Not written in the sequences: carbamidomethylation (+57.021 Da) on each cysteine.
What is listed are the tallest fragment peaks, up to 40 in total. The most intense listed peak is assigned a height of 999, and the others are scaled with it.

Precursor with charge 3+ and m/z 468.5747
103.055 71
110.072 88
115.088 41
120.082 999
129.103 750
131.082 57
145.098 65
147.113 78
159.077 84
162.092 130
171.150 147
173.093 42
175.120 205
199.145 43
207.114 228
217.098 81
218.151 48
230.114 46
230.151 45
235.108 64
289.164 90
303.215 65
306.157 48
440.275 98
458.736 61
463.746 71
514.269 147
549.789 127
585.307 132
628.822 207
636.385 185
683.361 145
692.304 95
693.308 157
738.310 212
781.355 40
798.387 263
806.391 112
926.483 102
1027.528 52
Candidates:
1. FSAATKDNEHKR [99%]
Molecular formula: C59H94N20O20 | Theoretical neutral mass: 1402.6953 Da | Mass error: +4.9 ppm | Bonds covered: 10 of 11 | Taxon: Homo sapiens | Order not shown by the fragments: N8-E9
Peaks accounted for:
175.120 → y1
303.215 → y2
440.275 → y3
683.361 → y5
798.387 → y6
926.483 → y7
463.746 → y7++
1027.528 → y8
514.269 → y8++
549.789 → y9++
585.307 → y10++
628.822 → y11++
235.108 → b2
781.355 → y6-NH3
217.098 → b2-H2O
207.114 → a2
131.082 → internal-SA-CO
145.098 → internal-AT-CO
159.077 → internal-SA
173.093 → internal-AT
230.114 → internal-SAA
230.151 → internal-TK
110.072 → imm H
120.082 → imm F

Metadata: Organism: Homo sapiens. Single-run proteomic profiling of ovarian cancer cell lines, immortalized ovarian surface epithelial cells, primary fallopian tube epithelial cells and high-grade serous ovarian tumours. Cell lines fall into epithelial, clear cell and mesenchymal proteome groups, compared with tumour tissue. The sample: material: cell line; strain: IOSE397. The digest was prepared with trypsin. The fragmentation method was HCD.